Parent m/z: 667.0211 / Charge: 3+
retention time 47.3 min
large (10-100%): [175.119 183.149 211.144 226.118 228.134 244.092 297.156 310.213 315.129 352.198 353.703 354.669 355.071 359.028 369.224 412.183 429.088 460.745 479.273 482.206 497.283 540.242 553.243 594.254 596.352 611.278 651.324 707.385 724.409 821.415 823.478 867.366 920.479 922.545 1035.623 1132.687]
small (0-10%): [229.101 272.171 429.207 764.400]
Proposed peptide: C(+39.99)LPQADQAPLVVQVQPPR [0.70]
Measured neutral mass: 1998.041 Da
Fragment matches: 175.12 (y1), 183.15 (LP-CO internal), 211.14 (LP internal), 226.12 (PQ internal), 228.13 (VQ internal), 229.10 (a2), 244.09 (DQ internal), 272.17 (y2), 297.16 (PQA internal), 310.21 (PLV internal), 315.13 (QAD internal), 352.20 (y3-NH3), 369.22 (y3), 412.18 (PQAD internal), 479.27 (y4-H2O), 482.21 (b4), 497.28 (y4), 540.24 (PQADQ internal), 553.24 (b5), 596.35 (y5), 611.28 (PQADQA internal), 707.39 (y6-NH3), 724.41 (y6), 823.48 (y7), 867.37 (b8), 922.55 (y8), 1035.62 (y9), 1132.69 (y10)

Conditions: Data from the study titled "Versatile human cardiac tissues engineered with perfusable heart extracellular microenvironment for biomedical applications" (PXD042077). In terms of species, the sample is from Sus scrofa domesticus. Recorded for this sample: material: decellularized heart extracellular matrix hydrogel. Digestion: trypsin. Recorded with HCD fragmentation (instrument: Q Exactive HF).